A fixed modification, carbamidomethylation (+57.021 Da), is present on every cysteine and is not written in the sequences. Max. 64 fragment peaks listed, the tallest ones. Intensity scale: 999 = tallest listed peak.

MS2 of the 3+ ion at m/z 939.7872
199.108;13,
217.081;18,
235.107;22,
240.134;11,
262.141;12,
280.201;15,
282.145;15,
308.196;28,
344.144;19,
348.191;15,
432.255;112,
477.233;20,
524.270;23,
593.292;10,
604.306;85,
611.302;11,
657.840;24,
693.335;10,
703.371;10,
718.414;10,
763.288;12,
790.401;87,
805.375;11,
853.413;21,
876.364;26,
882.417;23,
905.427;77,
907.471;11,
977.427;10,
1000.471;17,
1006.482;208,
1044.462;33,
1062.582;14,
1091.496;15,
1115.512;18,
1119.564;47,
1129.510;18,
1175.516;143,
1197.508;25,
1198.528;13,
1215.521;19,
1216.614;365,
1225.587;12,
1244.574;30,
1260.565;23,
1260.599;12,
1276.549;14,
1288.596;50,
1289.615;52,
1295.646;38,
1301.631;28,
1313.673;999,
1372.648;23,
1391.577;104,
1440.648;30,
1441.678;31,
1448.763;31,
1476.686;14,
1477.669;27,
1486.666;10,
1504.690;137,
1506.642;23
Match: DTPTTLMFHAEM(+15.99)LPPITDSVGDGVTR
Match probability: 80%
Runners-up: DTPTTLM(+15.99)FHAEMLPPITDSVGDGVTR, 15%
The peaks do not settle the modification site.
Peaks accounted for for the leading candidate: y4 432.255, y6 604.306, y7 703.371, y8 790.401, y9 905.427, y10 1006.482, y11 1119.564, y12 1216.614, y13 1313.673, b2 217.081, b9 1044.462, b10 1115.512, b11 1244.574, b12 1391.577, b13 1504.690, y13-H2O 1295.646, b6-H2O 611.302, b13-H2O 1486.666, a13 1476.686, int(TP) 199.108, int(LPP) 308.196, int(PPITD) 524.270

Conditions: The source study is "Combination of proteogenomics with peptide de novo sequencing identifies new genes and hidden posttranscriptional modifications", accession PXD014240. In terms of species, the sample is from Sordaria macrospora. Enzymatic digestion was performed using trypsin.